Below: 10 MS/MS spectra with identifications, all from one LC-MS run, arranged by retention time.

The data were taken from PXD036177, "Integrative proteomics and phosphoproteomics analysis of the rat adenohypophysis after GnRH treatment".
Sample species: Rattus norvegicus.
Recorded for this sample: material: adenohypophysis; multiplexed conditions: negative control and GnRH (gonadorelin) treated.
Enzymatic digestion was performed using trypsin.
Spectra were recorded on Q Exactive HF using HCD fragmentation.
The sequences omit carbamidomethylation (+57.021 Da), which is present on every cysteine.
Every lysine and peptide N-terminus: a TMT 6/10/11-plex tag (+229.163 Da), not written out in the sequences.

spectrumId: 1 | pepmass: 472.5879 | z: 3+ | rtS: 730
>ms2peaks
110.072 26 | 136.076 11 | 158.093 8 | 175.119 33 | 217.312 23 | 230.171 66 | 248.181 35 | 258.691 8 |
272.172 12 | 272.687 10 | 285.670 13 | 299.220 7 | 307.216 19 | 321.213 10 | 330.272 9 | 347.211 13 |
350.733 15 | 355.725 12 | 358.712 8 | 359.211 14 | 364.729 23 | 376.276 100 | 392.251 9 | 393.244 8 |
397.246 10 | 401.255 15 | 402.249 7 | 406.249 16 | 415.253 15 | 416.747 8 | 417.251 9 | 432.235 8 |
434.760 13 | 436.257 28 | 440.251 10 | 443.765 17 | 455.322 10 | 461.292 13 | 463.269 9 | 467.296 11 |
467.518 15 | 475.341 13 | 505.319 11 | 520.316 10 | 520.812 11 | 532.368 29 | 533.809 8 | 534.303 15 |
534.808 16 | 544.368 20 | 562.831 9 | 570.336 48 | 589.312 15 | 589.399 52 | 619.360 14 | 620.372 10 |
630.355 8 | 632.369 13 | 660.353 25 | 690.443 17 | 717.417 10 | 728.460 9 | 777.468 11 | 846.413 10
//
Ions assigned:
y1-NH3: 158.093
y1: 175.119
intact tag: 230.171
y5^2+: 285.670
y3: 402.249
y5: 570.336
b5: 589.312
b6: 660.353
b8: 846.413
Peptide candidates:
1. GTSGGAADPAVQR, probable, 90%
Precursor neutral mass: 1414.742 Da
Order not fixed by the main ion series: G1-G5, A7-D8, P9-A10, V11-Q12

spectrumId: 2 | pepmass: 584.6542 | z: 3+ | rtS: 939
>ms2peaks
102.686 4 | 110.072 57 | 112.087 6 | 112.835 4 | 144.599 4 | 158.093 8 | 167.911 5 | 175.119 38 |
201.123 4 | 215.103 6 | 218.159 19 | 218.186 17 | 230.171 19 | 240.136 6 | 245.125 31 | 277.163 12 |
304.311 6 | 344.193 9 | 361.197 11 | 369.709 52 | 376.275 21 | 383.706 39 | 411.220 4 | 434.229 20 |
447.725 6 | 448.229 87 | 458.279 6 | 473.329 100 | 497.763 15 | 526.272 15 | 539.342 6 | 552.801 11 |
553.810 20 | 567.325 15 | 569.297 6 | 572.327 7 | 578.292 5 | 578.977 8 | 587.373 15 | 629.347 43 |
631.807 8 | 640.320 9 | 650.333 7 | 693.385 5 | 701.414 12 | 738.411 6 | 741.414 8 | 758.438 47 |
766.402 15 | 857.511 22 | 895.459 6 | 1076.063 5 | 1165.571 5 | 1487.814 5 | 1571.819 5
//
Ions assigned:
imm. H: 110.072
intact tag: 230.171
y1: 376.275
b5^2+: 383.706
b6^2+: 448.229
b2: 458.279
y2: 473.329
b7^2+: 497.763
b8^2+: 526.272
b3: 572.327
parent-NH3^3+: 578.977
y3: 587.373
b4: 629.347
b10-NH3^2+: 631.807
b10^2+: 640.320
y4: 701.414
a5: 738.411
y5-NH3: 741.414
y5: 758.438
b5: 766.402
y6: 857.511
b6: 895.459
b9: 1165.571
Peptide candidates:
1. EVNGHEVGNNPK, secure, 99%
Precursor neutral mass: 1750.941 Da
Order not fixed by the main ion series: E1-V2

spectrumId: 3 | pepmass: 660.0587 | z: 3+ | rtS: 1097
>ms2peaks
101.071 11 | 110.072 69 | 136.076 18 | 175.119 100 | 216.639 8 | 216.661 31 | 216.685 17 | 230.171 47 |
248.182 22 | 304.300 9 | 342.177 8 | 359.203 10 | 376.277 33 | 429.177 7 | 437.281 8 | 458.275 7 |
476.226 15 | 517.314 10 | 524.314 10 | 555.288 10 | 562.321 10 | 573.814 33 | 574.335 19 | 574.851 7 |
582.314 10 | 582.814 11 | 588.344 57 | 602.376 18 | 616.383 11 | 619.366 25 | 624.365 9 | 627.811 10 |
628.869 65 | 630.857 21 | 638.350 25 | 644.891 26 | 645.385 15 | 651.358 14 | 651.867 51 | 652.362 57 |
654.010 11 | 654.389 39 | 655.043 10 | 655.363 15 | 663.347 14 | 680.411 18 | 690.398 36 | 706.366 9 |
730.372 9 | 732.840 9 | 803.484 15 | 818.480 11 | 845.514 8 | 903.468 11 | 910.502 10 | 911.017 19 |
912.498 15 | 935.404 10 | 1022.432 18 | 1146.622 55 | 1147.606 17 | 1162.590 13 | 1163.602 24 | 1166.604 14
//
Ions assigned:
imm. Q: 101.071
intact tag: 230.171
y1: 376.277
b4^2+: 437.281
b6^2+: 524.314
b7^2+: 588.344
y3: 619.366
b8^2+: 644.891
parent-NH3^3+: 654.389
b9^2+: 680.411
y4: 690.398
y5: 803.484
Peptide candidates:
1. KASQSSQLANEK, secure, 99%
Precursor neutral mass: 1977.154 Da
Order not fixed by the main ion series: K1-Q4, N10-E11

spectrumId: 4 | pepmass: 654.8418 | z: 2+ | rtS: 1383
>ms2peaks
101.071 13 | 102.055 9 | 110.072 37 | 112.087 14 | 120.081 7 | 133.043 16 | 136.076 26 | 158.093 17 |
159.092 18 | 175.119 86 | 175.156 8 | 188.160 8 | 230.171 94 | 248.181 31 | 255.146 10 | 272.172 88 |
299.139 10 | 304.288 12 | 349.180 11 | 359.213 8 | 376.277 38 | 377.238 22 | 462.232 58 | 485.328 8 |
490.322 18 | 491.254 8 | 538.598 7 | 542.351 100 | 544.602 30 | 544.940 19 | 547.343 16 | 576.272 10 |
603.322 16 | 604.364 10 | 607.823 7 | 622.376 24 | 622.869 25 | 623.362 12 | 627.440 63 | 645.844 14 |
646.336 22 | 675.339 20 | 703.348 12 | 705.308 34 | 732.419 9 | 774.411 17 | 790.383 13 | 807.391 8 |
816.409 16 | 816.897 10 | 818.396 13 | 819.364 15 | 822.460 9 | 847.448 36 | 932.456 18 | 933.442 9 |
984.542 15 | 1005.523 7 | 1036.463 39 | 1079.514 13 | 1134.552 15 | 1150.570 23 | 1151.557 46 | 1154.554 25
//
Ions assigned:
imm. Q: 101.071
imm. E: 102.055
imm. R-NH3: 112.087
imm. F: 120.081
y1-NH3: 158.093
y1: 175.119
intact tag: 230.171
b1: 377.238
y4: 462.232
b2: 490.322
b3: 604.364
parent-H2O^2+: 645.844
parent-NH3^2+: 646.336
y6: 705.308
b4: 732.419
y7: 819.364
b5: 847.448
y8: 932.456
b7: 1005.523
b8: 1134.552
Peptide candidates:
1. FINQDSAER, secure, 99%
Precursor neutral mass: 1307.669 Da
Order not fixed by the main ion series: S6-A7

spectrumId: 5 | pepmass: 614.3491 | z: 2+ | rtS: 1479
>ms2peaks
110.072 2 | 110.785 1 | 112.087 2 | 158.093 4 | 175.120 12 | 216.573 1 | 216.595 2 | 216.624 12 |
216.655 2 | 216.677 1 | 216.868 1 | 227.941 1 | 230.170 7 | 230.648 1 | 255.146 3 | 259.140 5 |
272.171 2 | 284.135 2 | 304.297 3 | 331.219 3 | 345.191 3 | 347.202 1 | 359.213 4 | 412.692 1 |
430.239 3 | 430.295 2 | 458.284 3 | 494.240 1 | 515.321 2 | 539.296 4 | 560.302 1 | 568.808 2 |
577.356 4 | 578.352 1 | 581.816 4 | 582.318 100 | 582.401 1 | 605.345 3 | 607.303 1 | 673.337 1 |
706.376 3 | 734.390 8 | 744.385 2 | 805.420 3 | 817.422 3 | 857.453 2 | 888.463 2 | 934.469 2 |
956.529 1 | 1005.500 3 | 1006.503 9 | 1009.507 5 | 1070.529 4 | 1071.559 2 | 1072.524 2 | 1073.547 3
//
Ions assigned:
imm. R-NH3: 112.087
y1-NH3: 158.093
y1: 175.120
intact tag: 230.170
y2-NH3: 255.146
y2: 272.171
b1: 345.191
parent-H2O^2+: 605.345
b4: 673.337
b5: 744.385
b6: 857.453
b7: 956.529
Peptide candidates:
1. DAQEALVPR, probable, 90%
Precursor neutral mass: 1226.684 Da
Order not fixed by the main ion series: A2-E4

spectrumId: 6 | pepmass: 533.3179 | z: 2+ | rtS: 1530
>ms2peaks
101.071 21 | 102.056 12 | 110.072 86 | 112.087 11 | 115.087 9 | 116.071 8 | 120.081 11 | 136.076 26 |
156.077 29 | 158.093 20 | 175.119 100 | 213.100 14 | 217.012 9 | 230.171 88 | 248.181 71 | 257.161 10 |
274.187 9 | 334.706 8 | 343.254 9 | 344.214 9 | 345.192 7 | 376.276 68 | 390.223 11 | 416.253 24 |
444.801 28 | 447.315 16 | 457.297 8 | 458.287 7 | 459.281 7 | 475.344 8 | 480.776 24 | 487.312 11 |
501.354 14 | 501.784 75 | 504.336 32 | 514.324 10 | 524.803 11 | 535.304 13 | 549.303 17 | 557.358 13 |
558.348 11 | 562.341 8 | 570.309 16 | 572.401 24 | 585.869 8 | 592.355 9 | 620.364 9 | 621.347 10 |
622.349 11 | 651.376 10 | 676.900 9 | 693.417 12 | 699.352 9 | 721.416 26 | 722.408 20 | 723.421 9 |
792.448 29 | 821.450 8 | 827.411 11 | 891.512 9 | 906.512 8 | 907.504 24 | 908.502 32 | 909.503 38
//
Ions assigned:
imm. R-NH3: 112.087
imm. Y: 136.076
y1-NH3: 158.093
y1: 175.119
intact tag: 230.171
y2-NH3: 257.161
y2: 274.187
b1: 344.214
b2: 457.297
parent-NH3^2+: 524.803
b3: 558.348
a4: 693.417
b4: 721.416
y6: 722.408
b5: 792.448
b6: 891.512
Peptide candidates:
1. NLTYAVR, secure, 98%
Precursor neutral mass: 1064.621 Da
Order not fixed by the main ion series: none

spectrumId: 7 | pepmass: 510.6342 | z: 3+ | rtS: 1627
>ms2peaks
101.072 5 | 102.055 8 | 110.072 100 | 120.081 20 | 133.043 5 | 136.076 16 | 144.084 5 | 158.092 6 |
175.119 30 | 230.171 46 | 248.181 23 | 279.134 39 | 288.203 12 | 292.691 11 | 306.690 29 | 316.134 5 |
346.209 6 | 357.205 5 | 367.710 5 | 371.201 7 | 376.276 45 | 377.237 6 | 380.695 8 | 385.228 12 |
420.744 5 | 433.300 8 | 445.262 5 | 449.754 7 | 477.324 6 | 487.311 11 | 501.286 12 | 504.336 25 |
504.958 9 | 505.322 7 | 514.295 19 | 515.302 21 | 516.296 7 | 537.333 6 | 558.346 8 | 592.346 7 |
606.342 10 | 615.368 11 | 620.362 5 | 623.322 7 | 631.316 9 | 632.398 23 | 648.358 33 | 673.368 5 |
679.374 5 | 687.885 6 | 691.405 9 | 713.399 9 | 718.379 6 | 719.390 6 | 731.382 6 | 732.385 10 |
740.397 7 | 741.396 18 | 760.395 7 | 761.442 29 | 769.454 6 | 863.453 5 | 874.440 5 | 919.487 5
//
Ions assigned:
imm. Q: 101.072
imm. E: 102.055
imm. H: 110.072
imm. F: 120.081
intact tag: 230.171
y1: 376.276
y4^2+: 385.228
b6^2+: 449.754
y2-NH3: 487.311
b3: 501.286
y2: 504.336
parent-NH3^3+: 504.958
y6^2+: 515.302
y8-H2O^2+: 606.342
y3-NH3: 615.368
a4: 620.362
y3: 632.398
b4: 648.358
b5: 761.442
y4: 769.454
Peptide candidates:
1. AEAFLHQQK, secure, 99%
Precursor neutral mass: 1528.881 Da
Order not fixed by the main ion series: A1-A3

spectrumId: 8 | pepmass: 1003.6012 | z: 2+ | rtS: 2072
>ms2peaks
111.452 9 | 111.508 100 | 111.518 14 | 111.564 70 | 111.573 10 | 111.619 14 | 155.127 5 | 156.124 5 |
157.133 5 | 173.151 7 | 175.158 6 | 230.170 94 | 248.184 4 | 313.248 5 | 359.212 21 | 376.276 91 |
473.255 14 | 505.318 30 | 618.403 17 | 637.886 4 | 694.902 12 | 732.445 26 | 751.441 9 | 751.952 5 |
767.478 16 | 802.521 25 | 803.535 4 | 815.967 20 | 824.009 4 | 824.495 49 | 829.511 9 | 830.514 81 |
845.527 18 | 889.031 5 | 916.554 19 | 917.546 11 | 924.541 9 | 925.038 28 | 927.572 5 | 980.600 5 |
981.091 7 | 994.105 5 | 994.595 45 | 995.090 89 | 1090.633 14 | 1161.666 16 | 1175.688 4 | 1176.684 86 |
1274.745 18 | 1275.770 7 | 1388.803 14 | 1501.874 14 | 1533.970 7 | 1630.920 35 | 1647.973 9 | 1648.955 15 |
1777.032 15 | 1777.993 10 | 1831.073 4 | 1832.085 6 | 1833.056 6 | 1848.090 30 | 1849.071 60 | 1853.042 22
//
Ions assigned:
intact tag: 230.170
b1: 359.212
y1: 376.276
b2: 473.255
y2: 505.318
y3: 618.403
b7^2+: 637.886
b8^2+: 694.902
y4: 732.445
b9^2+: 751.441
y9^2+: 767.478
a3: 802.521
b10^2+: 815.967
y10^2+: 824.495
b3: 830.514
y5: 845.527
y6: 916.554
b4: 927.572
parent-H2O^2+: 994.595
parent-NH3^2+: 995.090
b5: 1090.633
b6: 1161.666
y8: 1176.684
b7: 1274.745
b8: 1388.803
b9: 1501.874
b10: 1630.920
y10: 1647.973
Peptide candidates:
1. ENKPYALNLEK, secure, 99%
Precursor neutral mass: 2005.188 Da
Order not fixed by the main ion series: none

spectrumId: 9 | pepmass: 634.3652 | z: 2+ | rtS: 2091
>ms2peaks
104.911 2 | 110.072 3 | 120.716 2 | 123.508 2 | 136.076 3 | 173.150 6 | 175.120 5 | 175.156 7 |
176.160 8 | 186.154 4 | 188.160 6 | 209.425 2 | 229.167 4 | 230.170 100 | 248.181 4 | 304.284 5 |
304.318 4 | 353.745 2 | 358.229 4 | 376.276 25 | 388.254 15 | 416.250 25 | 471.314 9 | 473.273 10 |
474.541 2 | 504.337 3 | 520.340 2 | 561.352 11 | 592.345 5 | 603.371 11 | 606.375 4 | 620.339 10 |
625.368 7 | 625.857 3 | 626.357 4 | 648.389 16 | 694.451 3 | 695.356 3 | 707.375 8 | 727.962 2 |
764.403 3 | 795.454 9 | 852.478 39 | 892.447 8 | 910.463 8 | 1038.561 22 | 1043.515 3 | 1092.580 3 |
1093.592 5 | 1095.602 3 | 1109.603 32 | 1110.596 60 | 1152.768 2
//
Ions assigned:
intact tag: 230.170
y1: 376.276
a1: 388.254
b1: 416.250
b2: 473.273
y2: 504.337
y3: 561.352
a3: 592.345
b3: 620.339
parent-H2O^2+: 625.368
parent-NH3^2+: 625.857
parent-NH3^2+ iso1: 626.357
y4: 648.389
b4: 707.375
b5: 764.403
y5: 795.454
y6: 852.478
b6: 892.447
Peptide candidates:
1. WGFSGQK, secure, 99%
Precursor neutral mass: 1266.716 Da
Order not fixed by the main ion series: none

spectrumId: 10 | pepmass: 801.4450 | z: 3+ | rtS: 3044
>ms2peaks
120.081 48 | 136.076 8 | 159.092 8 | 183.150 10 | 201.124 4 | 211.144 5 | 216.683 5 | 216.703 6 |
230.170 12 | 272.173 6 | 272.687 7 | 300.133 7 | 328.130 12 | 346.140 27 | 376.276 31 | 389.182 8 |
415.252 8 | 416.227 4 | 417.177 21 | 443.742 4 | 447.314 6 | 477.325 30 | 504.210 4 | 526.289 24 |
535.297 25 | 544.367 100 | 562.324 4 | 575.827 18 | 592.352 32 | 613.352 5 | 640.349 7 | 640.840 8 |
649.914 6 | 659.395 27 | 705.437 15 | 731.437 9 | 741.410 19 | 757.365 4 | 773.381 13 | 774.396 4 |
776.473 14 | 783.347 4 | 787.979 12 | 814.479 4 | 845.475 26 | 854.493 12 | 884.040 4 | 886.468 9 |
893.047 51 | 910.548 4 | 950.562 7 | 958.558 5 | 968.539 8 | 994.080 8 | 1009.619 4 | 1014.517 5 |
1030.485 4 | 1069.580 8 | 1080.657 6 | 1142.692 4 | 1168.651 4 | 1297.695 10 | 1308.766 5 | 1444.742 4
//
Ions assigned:
imm. F: 120.081
imm. W: 159.092
int. TV: 201.124
intact tag: 230.170
y3^2+: 272.687
y1: 376.276
b2: 415.252
y2: 447.314
y3: 544.367
b4: 613.352
y4: 659.395
b5: 741.410
y5: 845.475
b6: 854.493
y6: 958.558
b7: 968.539
b8: 1069.580
b9: 1168.651
b10: 1297.695
Peptide candidates:
1. ANPTQLNTVEFLWDPAK, secure, 99%
Precursor neutral mass: 2401.313 Da
Order not fixed by the main ion series: A1-N2, P3-T4